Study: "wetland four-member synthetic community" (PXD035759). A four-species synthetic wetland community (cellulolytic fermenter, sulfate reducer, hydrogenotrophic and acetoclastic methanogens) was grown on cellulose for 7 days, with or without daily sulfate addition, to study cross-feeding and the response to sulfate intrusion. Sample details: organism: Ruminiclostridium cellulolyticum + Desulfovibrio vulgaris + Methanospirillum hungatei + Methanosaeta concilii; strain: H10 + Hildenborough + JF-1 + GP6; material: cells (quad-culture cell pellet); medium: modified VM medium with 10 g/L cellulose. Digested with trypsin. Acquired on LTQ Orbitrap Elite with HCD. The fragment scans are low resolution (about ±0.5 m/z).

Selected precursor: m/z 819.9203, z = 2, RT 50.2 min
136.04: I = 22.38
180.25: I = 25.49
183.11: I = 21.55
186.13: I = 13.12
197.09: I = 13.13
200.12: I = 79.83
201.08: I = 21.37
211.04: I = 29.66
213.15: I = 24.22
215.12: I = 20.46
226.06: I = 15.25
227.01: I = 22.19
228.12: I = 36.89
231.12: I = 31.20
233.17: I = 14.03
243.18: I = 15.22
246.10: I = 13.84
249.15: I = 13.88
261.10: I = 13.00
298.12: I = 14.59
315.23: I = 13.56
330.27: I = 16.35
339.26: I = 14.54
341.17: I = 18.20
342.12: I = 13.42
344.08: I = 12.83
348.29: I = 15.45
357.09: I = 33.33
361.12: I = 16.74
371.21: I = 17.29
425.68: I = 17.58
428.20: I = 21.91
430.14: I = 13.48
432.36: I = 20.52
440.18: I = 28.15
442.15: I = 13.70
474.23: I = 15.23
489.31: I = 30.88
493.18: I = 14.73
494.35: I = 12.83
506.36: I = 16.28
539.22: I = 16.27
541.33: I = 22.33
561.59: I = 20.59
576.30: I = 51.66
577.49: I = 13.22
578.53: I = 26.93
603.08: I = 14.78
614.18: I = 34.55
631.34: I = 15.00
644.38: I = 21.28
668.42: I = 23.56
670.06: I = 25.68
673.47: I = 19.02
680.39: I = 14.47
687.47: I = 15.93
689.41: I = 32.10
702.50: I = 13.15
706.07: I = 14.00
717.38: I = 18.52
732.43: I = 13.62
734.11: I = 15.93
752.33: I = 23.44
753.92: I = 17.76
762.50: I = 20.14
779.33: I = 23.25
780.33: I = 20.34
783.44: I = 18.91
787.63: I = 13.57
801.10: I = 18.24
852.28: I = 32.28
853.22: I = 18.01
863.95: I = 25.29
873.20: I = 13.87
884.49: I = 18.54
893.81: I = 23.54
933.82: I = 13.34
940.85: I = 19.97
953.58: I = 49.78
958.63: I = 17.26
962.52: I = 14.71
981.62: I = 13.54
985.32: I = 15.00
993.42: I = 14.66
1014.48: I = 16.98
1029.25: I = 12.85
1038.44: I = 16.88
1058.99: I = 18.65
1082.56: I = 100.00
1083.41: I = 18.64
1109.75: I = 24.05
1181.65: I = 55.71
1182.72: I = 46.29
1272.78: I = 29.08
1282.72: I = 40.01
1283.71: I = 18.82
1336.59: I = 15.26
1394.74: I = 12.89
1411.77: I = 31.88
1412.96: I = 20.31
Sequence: NLETVETYLSGGLSR, secure, 99%
Molecular formula: C70H115N19O26
Theoretical neutral mass: 1637.8261 Da
Error: -0.0 ppm
Matched intensity: 39%
Bonds covered: 10 of 14
Protein match: 1-(5-phosphoribosyl)-5-[(5-phosphoribosylamino)methylideneamino] imidazole-4-carboxamide isomerase (hisA, B8I5V5)
Protein positions: 85-99
Matched peaks: 432.36: y4; 489.31: y5; 576.30: y6; 689.41: y7; 852.28: y8; 953.58: y9; 1082.56: y10; 1181.65: y11; 1282.72: y12; 1411.77: y13; 228.12: b2; 357.09: b3; 211.04: b2-NH3; 339.26: b3-H2O; 440.18: b4-H2O; 539.22: b5-H2O; 668.42: b6-H2O; 200.12: a2; 136.04: Imm-Y; 577.49: y6 isotope; 853.22: y8 isotope; 1083.41: y10 isotope; 1182.72: y11 isotope; 1283.71: y12 isotope; 1412.96: y13 isotope